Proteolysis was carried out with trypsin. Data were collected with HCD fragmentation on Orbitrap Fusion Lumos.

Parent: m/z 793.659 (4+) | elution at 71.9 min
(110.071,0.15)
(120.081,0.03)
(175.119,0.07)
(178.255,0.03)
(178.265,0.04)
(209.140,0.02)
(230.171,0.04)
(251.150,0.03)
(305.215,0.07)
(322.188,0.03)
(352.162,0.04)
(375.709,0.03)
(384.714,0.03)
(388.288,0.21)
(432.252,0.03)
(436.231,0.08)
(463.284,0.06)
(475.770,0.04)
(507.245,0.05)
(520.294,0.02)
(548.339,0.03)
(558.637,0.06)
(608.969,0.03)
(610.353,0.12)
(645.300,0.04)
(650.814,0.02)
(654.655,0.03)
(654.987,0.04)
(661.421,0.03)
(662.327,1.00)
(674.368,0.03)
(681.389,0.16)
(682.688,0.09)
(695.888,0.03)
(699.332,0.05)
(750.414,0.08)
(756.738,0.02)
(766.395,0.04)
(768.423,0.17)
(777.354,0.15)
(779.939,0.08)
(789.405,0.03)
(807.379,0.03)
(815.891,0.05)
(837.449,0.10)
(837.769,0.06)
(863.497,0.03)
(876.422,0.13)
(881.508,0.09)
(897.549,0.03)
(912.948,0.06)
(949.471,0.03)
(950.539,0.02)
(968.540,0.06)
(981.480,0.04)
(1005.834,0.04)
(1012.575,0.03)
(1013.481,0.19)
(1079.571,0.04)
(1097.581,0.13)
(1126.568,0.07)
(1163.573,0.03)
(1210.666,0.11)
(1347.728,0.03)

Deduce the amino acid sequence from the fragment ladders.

For precursor m/z 793.659 and charge 4+: neutral mass 3170.607 Da.

y series, C-terminal residue first, counted from water plus a proton (19.018):
y1 175.119: +156.101 = R
y2 322.188: +147.069 = F
y3 436.231: +114.043 = N
y5 662.327: +226.096 = a gap consistent with E + P
y6 777.354: +115.027 = D
y7 876.422: +99.068 = V
y8 1013.481: +137.059 = H
y9 1126.568: +113.087 = L/I
From the final y ion to the full peptide (MH+): 2045.05 = a gap of unknown composition

b-ion ladder, read starting at the N-terminus, from a single proton (1.007):
b2 463.284: +462.277 = a gap consistent with A + S, or G + T, after taking off the terminal +304.21
b3 610.353: +147.069 = F
b4 681.389: +71.036 = A
b5 768.423: +87.034 = S
b6 881.508: +113.085 = L/I
b7 968.540: +87.032 = S
b8 1097.581: +129.041 = E
b9 1210.666: +113.085 = L/I
b10 1347.728: +137.062 = H

Across the two ladders, b 1347.728 to the complement of y 1126.568: 698.33 = a gap of unknown composition

Putting the steps together: {462.277}FASLSELH{698.33}LHVD{226.096}NFR. This is not a full sequence. I and L are not distinguished.

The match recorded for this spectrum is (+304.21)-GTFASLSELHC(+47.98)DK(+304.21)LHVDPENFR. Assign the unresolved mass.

- (+304.21)-GT: calculated 462.276, observed 462.277
- C(+47.98)DK(+304.21): calculated 698.323, observed 698.33
- PE: calculated 226.095, observed 226.096
The whole peptide comes to 3170.595 Da, against 3170.607 measured.

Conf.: high
Annotated peaks:
110.07 → imm. H
120.08 → imm. F
175.12 → y1
251.15 → internal-LH
305.22 → intact tag
322.19 → y2
352.16 → internal-HVD
436.23 → y3
463.28 → b2
507.25 → y8²⁺
520.29 → y10³⁺
548.34 → internal-DK(+304.21)
558.64 → y11³⁺
608.97 → y12³⁺
610.35 → b3
645.30 → y5-NH3
654.66 → y13³⁺
654.99 → y13³⁺+i
661.42 → internal-DK(+304.21)L
662.33 → y5
674.37 → b10²⁺
681.39 → b4
682.69 → b13³⁺
699.33 → internal-C(+47.98)DK(+304.21)
750.41 → b5-H2O
768.42 → b5
777.35 → y6
779.94 → y10²⁺
789.41 → parent-NH3⁴⁺
807.38 → b12²⁺
837.45 → y11²⁺
863.50 → b6-H2O
876.42 → y7
881.51 → b6
912.95 → y12²⁺
968.54 → b7
981.48 → y13²⁺
1013.48 → y8
1079.57 → b8-H2O
1097.58 → b8
1126.57 → y9
1210.67 → b9
1347.73 → b10